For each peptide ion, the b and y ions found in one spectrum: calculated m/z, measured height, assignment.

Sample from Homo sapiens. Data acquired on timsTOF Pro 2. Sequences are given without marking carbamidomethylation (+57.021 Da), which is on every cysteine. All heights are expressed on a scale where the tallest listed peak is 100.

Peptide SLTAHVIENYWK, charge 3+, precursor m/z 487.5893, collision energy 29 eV
333.192 29 y2+
496.255 9 y3+
510.267 35 b5+
544.780 61 y8++
580.298 100 y9++
609.336 31 b6+
610.298 56 y4+
630.822 40 y10++
687.364 61 y11++
739.341 36 y5+
852.425 65 y6+
951.493 35 y7+

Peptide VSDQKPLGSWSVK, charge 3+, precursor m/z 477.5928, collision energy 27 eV
333.213 48 y3+
519.293 53 y4+
565.322 27 y10++
606.325 55 y5+
622.835 57 y11++
663.346 50 y6+
666.351 69 y12++
776.430 57 y7+
873.483 100 y8+
1001.578 67 y9+
1185.590 39 b11+

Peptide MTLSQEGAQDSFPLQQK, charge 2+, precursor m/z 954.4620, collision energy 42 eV
275.171 100 y2+
403.230 60 y3+
613.367 37 y5+
747.334 38 b7+
847.467 39 y7+
962.494 90 y8+

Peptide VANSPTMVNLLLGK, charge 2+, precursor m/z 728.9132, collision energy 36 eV
285.156 86 b3+
372.188 82 b4+
430.302 100 y4+
543.386 85 y5+
701.329 36 b7+
756.498 71 y7+
800.397 46 b8+
887.538 66 y8+
988.586 49 y9+
1085.639 58 y10+
1172.671 15 y11+

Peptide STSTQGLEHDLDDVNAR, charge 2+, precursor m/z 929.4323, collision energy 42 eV
459.267 73 y4+
505.225 78 b5+
574.294 100 y5+
675.331 68 b7+
689.321 55 y6+
802.405 43 y7+
804.373 69 b8+
917.432 54 y8+
941.432 44 b9+
1054.491 67 y9+
1056.459 70 b10+
1169.543 33 b11+
1296.618 31 y11+

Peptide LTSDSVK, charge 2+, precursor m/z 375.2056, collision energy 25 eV
333.213 100 y3+
448.240 89 y4+
535.272 77 y5+
603.298 79 b6+
636.320 85 y6+

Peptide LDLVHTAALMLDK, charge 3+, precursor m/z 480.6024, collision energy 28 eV
262.140 53 y2+
375.224 67 y3+
500.268 77 y9++
506.264 26 y4+
549.802 48 y10++
578.330 34 b5+
606.344 62 y11++
663.858 61 y12++
679.377 27 b6+
690.385 62 y6+
761.423 100 y7+
821.452 60 b8+
862.470 46 y8+
999.529 24 y9+
1065.576 43 b10+
1098.598 18 y10+

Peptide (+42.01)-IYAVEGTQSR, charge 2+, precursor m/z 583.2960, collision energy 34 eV
262.151 37 y2+
390.210 32 y3+
489.271 29 b4+
491.257 51 y4+
677.321 73 y6+
776.383 59 b7+
776.390 100 y7+
847.427 20 y8+
904.441 16 b8+
1010.490 23 y9+

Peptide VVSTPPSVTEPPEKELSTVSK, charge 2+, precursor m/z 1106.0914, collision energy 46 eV
434.261 100 y4+
484.277 7 b5+
521.293 44 y5+
634.377 75 y6+
997.520 49 b10+
1094.573 46 b11+

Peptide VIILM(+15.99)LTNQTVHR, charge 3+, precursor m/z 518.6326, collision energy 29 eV
312.178 52 y2+
411.246 50 y3+
512.294 65 y4+
558.285 80 y9++
614.827 39 y10++
671.369 77 y11++
727.911 100 y12++
754.395 65 y6+
855.443 63 y7+
968.527 87 y8+

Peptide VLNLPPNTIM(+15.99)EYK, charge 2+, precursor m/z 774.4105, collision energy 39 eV
213.160 74 b2+
310.176 94 y2+
327.203 100 b3+
440.287 39 b4+
914.429 65 y7+
1011.482 30 y8+
1108.534 45 y9+

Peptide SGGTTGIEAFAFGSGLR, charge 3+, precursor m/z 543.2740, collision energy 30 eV
432.257 32 y4+
489.278 56 y5+
574.283 74 b7+
636.346 65 y6+
703.326 33 b8+
707.383 100 y7+
774.363 55 b9+
854.452 38 y8+
925.489 33 y9+

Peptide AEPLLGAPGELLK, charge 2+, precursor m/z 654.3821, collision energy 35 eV
411.224 55 b4+
524.308 41 b5+
652.366 34 b7+
656.398 100 y6+
727.435 39 y7+
784.456 50 y8+
897.540 59 y9+
1010.624 40 y10+
1107.677 34 y11+

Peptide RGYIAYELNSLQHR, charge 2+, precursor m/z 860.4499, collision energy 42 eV
312.178 43 y2+
490.277 89 b4+
553.320 92 y4+
853.420 100 b7+
1230.623 81 y10+
1408.722 29 b12+